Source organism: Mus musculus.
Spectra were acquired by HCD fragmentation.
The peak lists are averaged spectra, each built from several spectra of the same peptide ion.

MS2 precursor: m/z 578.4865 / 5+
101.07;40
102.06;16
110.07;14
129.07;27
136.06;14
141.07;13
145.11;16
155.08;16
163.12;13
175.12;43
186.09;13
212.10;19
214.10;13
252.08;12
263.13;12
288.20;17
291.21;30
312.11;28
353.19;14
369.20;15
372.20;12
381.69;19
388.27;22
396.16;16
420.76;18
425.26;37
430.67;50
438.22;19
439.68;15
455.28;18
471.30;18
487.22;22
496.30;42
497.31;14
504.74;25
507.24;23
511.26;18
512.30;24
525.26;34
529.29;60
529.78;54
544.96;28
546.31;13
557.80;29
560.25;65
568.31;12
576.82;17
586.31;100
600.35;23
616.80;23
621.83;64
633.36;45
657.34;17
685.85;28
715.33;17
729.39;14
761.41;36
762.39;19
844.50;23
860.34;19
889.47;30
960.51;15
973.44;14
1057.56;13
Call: (itraq4)-SHS(ph)SPASLQLGTGAGAAGGPAQQHAHLR, 0.40; (itraq4)-SHSS(ph)PASLQLGTGAGAAGGPAQQHAHLR, 0.40; (itraq4)-S(ph)HSSPASLQLGTGAGAAGGPAQQHAHLR, 0.15
Peak annotations under the best match: y1 +R = 175.12 | y2 +L = 288.20 | y3 +H = 425.26 | y4 +A = 496.30 | y5 +H = 633.36 | y6 +Q = 761.41 | y7 +Q = 889.47 | y8 +A = 960.51 | y9 +P = 1057.56 | y9(2+) = 529.29 | y9(3+) = 353.19 | y10(2+) +G = 557.80 | y10(3+) = 372.20 | y11(2+) +G = 586.31 | y12(2+) +A = 621.83 | y13(2+) +A = 657.34 | y14(2+) +G = 685.85 | b2 +(itraq4)-SH = 369.20 | b6(2+) = 396.16 | b7(2+) +S = 439.68 | b9(2+) +LQ = 560.25 | b10(2+) +L = 616.80 | b3-H3PO4 = 438.22 | b4-H3PO4 = 525.26 | b4-H3PO4(2+) = 263.13 | b7-H2O = 860.34 | b7-H2O(2+) = 430.67 | b8-H2O = 973.44 | b8-H2O(2+) = 487.22 | b9-H3PO4(2+) = 511.26 | b13-H2O(2+) = 715.33 | internal-GA = 129.07 | internal-GP = 155.08 | internal-GAG = 186.09 | internal-GGP = 212.10 | Imm-Q = 101.07 | Imm-H = 110.07 | cleaved tag = 145.11